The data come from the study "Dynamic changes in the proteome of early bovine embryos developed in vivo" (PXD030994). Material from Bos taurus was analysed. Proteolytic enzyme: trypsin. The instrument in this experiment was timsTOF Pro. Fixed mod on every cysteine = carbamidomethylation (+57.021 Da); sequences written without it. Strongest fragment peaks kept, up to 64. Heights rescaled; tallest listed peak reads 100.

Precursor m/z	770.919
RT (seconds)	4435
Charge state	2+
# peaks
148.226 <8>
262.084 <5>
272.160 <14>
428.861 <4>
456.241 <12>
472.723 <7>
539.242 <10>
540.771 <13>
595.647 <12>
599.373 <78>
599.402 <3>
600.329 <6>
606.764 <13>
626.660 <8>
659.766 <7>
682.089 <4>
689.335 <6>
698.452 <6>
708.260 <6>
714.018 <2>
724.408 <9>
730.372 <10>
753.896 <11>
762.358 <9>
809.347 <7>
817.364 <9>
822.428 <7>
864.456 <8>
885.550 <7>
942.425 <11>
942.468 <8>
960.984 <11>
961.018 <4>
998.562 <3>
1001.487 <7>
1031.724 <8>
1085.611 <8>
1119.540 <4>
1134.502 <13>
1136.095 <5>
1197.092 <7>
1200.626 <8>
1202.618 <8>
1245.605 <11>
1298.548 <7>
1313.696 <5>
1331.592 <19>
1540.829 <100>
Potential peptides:
#1 NLLDSYHVPELIK - near certain
Modified residues: none
Chemical formula: C71H113N17O21
Calculated mass: 1539.8297 Da
Matched intensity: 42%
Bonds covered: 6 of 12
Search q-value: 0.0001
Organism: Bos taurus
Observed mass: 1539.823 Da
Order taken from the database: N1-L2, Y6-H7, P9-K13
Fragment matches:
- 1540.83: precursor
- 599.37: y5
- 456.24: b4
- 1085.61: y9
- 942.47: b8
- 1200.63: y10
- 698.45: y6
- 1313.70: y11
- 998.56: y8